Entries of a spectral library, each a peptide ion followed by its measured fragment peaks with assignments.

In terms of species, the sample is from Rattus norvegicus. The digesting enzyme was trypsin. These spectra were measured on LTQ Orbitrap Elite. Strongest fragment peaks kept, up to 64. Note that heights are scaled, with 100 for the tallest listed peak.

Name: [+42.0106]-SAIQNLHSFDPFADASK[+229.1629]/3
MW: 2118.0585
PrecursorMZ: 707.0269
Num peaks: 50
101.071 10 Imm-Q
102.086 11
102.102 11
102.121 10
102.586 10
110.071 21 Imm-H
120.081 45 Imm-F
122.356 10
136.075 23
157.133 17
162.359 11
183.076 36 b2-18
211.821 11
217.134 31 internal PF-28
229.129 18
230.170 71 tag ion
243.109 25 internal QN
245.129 29 internal PF
286.176 33 a3
314.172 35 b3
316.166 13 internal PFA
376.276 65 y1
429.090 26
431.195 22 internal DPFA
440.262 22
442.231 16 b4
449.267 18
463.308 100 y2
475.783 31
487.196 37 internal HSFD
491.305 21
520.806 19
533.348 18
534.345 65 y3
568.728 16
619.322 19
649.372 96 y4
661.416 26
673.894 22
699.428 15
714.327 24
720.411 68 y5
800.493 15
806.424 20 b7
842.390 27
867.488 19 y6
1137.558 18
1155.542 83 b10
1156.573 31
1283.392 15
Est. probability: 0.99